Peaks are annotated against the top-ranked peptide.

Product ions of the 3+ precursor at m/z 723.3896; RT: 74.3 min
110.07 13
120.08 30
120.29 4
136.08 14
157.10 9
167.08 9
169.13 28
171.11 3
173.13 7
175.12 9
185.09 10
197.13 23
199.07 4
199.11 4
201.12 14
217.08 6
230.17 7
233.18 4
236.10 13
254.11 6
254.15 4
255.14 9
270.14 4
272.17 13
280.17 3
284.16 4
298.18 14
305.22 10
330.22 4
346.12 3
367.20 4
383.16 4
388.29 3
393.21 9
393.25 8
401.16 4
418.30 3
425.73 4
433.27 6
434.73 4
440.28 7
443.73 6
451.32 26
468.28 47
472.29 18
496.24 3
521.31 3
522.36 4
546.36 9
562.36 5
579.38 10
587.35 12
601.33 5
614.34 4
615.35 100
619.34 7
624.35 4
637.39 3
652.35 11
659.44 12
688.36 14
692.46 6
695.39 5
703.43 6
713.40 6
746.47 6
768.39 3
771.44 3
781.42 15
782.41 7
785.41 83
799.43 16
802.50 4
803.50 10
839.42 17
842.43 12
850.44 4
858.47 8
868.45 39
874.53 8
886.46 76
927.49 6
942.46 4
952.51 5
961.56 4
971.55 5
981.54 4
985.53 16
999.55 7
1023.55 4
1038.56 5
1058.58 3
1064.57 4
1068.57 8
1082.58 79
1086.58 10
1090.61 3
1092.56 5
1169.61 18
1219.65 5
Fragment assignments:
y1 +R: 175.12
y2 +P: 272.17
y4 +SL: 472.29
y5 +E: 601.33
y6 +S: 688.36
y7 +P: 785.41
y7^2: 393.21
y8^2 +T: 443.73
y9 +V: 985.53
y10 +P: 1082.58
y11 +S: 1169.61
b1 +[+304.2071]-Y: 468.28
b2 +F: 615.35
b4 +PS: 799.43
b5 +S: 886.46
b6 +L: 999.55
b7 +S: 1086.58
y2-NH3: 255.14
y7-NH3: 768.39
y8-H2O^2: 434.73
y10-H2O: 1064.57
y16-NH3^2: 842.43
b4-H2O: 781.42
b5-H2O: 868.45
b6-H2O: 981.54
b7-H2O: 1068.57
a1: 440.28
a2: 587.35
a4: 771.44
a5: 858.47
a6: 971.55
a7: 1058.58
int PS-CO: 157.10
int PS-H2O: 167.08
int PV-CO: 169.13
int TP-CO: 171.11
int SL-CO: 173.13
int PS: 185.09
int PV: 197.13
int SE-H2O: 199.07
int TP: 199.11
int SL: 201.12
int SE: 217.08
int LSP-H2O: 280.17
int SPV: 284.16
int LSP: 298.18
int PSES: 401.16
imm. F: 120.08
imm. Y: 136.08
intact tag: 305.22
Interpretation: [+304.2071]-YFPSSLSPVTPSESLPR
Reliability: very strong, 99%
Mods: a TMTpro tag on the N-terminus; Precursor error: -0.7 ppm; Explained intensity: 73%; Protein match: CXXC-type zinc finger protein 1 (CXXC1, Q9P0U4); Protein's organism: Homo sapiens; Observed mass: 2167.147 Da; Residues whose order the peaks leave open: P3-S4, S14-L15

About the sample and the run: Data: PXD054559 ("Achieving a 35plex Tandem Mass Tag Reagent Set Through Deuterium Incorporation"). Species sampled: Homo sapiens. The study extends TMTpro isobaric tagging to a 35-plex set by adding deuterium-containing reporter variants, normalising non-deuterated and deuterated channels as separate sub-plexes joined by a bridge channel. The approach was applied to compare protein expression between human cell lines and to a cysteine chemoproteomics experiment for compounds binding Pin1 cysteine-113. Conditions of this sample: material: cells. The protein sample was treated with trypsin for digestion. Spectra were acquired by HCD fragmentation.